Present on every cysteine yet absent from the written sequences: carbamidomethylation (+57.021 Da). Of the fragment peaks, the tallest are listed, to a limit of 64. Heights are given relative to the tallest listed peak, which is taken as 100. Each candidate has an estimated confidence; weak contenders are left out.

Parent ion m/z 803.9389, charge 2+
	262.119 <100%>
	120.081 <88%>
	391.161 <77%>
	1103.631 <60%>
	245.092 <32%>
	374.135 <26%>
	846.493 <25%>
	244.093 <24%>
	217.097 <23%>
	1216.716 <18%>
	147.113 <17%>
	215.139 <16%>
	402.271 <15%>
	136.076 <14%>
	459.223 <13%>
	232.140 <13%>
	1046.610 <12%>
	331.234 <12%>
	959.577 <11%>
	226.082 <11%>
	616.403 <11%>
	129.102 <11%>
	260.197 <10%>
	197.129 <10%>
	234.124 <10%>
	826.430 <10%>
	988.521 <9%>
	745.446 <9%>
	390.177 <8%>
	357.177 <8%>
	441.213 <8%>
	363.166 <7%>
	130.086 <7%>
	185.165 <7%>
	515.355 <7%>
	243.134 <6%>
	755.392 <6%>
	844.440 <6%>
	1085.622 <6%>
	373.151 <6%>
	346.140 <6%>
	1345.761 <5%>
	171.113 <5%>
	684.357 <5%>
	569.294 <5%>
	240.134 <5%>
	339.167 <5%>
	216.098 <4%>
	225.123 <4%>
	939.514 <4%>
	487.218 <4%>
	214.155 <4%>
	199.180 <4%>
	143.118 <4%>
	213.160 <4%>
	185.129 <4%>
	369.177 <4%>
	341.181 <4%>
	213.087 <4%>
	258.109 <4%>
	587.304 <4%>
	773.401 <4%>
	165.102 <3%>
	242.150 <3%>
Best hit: FNQ(deam)IGSLTETLAAIK (0.99)
Modified residues: deamidation on Q3 | Formula: C72H119N17O24 | Precursor mass error: +1.2 ppm | Protein's organism: Aliivibrio salmonicida | Observed mass: 1605.863 Da | Residues the ladder does not order: F1-N2
What each peak is:
	262.119 <100%> b2
	120.081 <88%> F immonium
	391.161 <77%> b3
	1103.631 <60%> y11
	245.092 <32%> b2-17
	374.135 <26%> b3-17
	846.493 <25%> y8
	244.093 <24%> internal NQ(deam)
	217.097 <23%> unknown
	1216.716 <18%> y12
	147.113 <17%> y1
	215.139 <16%> internal LT
	402.271 <15%> y4
	136.076 <14%> unknown
	459.223 <13%> unknown
	232.140 <13%> unknown
	1046.610 <12%> y10
	331.234 <12%> y3
	959.577 <11%> y9
	226.082 <11%> unknown
	616.403 <11%> y6
	129.102 <11%> y1-18
	260.197 <10%> y2
	197.129 <10%> internal LT-18
	234.124 <10%> a2
	826.430 <10%> unknown
	988.521 <9%> unknown
	745.446 <9%> y7
	390.177 <8%> unknown
	357.177 <8%> internal NQ(deam)I
	441.213 <8%> unknown
	363.166 <7%> a3
	130.086 <7%> y1-17
	185.165 <7%> unknown
	515.355 <7%> y5
	243.134 <6%> internal Q(deam)I
	755.392 <6%> unknown
	844.440 <6%> unknown
	1085.622 <6%> y11-18
	373.151 <6%> b3-18
	346.140 <6%> unknown
	1345.761 <5%> y13
	171.113 <5%> internal IG
	684.357 <5%> unknown
	569.294 <5%> unknown
	240.134 <5%> unknown
	339.167 <5%> unknown
	216.098 <4%> internal NQ(deam)-28
	225.123 <4%> unknown
	939.514 <4%> unknown
	487.218 <4%> b4-17
	214.155 <4%> unknown
	199.180 <4%> unknown
	143.118 <4%> internal IG-28
	213.160 <4%> unknown
	185.129 <4%> internal LA
	369.177 <4%> unknown
	341.181 <4%> unknown
	213.087 <4%> unknown
	258.109 <4%> unknown
	587.304 <4%> unknown
	773.401 <4%> unknown
	165.102 <3%> unknown
	242.150 <3%> unknown

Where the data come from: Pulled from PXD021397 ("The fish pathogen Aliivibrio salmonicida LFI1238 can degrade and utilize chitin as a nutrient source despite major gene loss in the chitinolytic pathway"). Sample origin: Aliivibrio salmonicida LFI1238. The sample: strain: LFI1238; medium: minimal medium with 1% beta-chitin as sole carbon source; time: mid-exponential phase. Digest: trypsin. The instrument in this experiment was Q Exactive; ions were fragmented by HCD.